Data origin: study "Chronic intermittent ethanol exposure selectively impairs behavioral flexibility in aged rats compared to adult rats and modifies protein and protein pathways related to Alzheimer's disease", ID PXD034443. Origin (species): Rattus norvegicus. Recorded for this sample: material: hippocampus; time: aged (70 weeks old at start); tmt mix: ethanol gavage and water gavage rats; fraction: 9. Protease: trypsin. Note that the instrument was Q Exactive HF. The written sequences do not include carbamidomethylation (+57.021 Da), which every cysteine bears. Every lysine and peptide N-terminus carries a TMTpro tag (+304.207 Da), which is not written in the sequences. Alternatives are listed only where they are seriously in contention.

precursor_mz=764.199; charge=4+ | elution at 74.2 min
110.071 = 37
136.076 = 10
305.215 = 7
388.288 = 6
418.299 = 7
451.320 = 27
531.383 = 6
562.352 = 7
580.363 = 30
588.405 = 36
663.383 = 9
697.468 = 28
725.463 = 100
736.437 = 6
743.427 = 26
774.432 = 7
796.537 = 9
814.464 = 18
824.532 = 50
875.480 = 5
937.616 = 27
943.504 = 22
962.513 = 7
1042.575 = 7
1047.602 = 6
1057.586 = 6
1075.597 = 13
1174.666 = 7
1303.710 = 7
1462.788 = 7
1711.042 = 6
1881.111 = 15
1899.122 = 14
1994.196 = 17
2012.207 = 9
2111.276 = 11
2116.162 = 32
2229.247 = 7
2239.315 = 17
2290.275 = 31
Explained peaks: 451.320 y1 | 580.363 y2 | 743.427 y3 | 814.464 y4 | 943.504 y5 | 1042.575 y6 | 418.299 b1 | 531.383 b2 | 588.405 b3 | 725.463 b4 | 824.532 b5 | 937.616 b6 | 1711.042 b10 | 1899.122 b12 | 2012.207 b13 | 2111.276 b14 | 562.352 y2-H2O | 1881.111 b12-H2O | 1994.196 b13-H2O | 697.468 a4 | 796.537 a5 | 774.432 int(PDKE) | 875.480 int(PDKET) | 962.513 int(PDKETS) | 110.071 immonium H | 136.076 immonium Y | 305.215 cleaved tag
Peptide call: IIGHVLPDKETSLVEAYEK (prob. 99%)
Elemental formula: C121[13C]21H232N26[15N]6O40; From protein: Dihydropyrimidinase-related protein 5 (Dpysl5, Q9JHU0); Protein positions: 97-115; Species: Rattus norvegicus; Observed mass: 3052.767 Da; Specificity: one end was not made by the enzyme